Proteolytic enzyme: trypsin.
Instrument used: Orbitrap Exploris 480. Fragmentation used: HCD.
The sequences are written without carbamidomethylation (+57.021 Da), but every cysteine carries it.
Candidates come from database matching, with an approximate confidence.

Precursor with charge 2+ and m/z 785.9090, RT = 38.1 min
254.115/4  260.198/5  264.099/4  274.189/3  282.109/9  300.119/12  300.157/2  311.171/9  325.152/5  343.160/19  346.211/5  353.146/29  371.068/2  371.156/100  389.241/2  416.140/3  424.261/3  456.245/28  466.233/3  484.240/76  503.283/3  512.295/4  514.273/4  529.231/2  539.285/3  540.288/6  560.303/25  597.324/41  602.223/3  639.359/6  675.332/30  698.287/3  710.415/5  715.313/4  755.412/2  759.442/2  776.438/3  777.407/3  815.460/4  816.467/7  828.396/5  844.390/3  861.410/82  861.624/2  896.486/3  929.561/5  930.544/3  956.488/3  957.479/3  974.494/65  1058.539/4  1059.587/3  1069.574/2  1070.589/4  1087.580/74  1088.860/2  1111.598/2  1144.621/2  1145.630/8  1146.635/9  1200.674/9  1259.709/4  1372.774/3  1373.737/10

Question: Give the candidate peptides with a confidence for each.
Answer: [-17.0265]-QSTAILLWDGNELK
How sure: 99%
Runners-up: n/a

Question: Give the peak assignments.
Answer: y2 260.198, y3 389.241, y4 503.283, y5 560.303, y6 675.332, y7 861.410, y8 974.494, y9 1087.580, y10 1200.674, b3 300.119, b4 371.156, b5 484.240, b6 597.324, b7 710.415, b8 896.486, y7-NH3 844.390, y8-H2O 956.488, y9-H2O 1069.574, b3-H2O 282.109, b4-H2O 353.146, b5-H2O 466.233, a4 343.160, a5 456.245, DGNE internal 416.140